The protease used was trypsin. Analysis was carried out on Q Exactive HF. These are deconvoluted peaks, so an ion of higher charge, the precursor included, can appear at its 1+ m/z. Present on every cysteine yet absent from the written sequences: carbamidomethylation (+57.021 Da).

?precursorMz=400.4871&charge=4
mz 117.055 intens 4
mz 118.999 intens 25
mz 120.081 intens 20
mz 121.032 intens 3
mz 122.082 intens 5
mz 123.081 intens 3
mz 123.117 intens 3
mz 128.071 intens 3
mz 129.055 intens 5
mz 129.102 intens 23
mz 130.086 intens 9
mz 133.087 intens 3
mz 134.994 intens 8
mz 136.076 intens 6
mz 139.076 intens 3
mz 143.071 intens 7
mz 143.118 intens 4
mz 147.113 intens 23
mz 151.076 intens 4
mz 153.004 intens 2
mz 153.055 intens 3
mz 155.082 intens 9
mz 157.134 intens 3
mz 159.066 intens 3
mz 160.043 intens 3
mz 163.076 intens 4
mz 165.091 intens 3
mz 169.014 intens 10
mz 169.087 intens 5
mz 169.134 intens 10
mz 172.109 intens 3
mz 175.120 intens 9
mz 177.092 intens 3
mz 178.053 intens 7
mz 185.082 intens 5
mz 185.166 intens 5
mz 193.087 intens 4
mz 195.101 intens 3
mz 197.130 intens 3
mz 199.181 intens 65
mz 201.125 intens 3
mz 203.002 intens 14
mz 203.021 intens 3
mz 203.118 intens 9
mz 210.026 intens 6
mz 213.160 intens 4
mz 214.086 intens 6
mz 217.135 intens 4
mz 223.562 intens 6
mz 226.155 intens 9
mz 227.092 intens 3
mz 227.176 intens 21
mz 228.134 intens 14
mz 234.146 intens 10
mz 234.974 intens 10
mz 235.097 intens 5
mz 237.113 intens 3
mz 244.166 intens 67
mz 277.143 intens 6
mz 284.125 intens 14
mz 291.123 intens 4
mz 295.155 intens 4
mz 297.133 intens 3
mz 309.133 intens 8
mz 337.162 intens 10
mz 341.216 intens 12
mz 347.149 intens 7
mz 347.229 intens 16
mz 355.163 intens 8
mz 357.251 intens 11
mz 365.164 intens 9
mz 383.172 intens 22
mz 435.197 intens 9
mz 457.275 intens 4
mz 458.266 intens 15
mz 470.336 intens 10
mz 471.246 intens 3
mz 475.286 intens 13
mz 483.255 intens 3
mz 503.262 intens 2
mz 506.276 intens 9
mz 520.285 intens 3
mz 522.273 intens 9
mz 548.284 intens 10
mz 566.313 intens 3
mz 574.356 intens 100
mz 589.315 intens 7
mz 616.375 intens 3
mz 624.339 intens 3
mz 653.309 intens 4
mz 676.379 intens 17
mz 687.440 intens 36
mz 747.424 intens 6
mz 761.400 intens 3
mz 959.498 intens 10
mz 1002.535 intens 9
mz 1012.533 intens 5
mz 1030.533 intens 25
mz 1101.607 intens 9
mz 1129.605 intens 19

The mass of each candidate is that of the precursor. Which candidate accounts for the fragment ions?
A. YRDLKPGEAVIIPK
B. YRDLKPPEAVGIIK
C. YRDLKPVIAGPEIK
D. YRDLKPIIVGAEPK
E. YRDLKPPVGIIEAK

YRDLKPGEAVIIPK, option A.

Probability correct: 99%
Fragment annotation: 147.113 y1+; 244.166 y2+; 357.251 y3+; 470.336 y4+; 435.197 b3+; 548.284 b4+; 676.379 b5+; 959.498 b8+; 1030.533 b9+; 1129.605 b10+; 129.102 y1-H2O+; 130.086 y1-NH3+; 226.155 y2-H2O+; 574.356 y11-NH3++; 471.246 b8-H2O++; 520.285 a4+; 1002.535 a9+; 1101.607 a10+; 284.125 PGE internal; 355.163 PGEA internal; 136.076 imm Y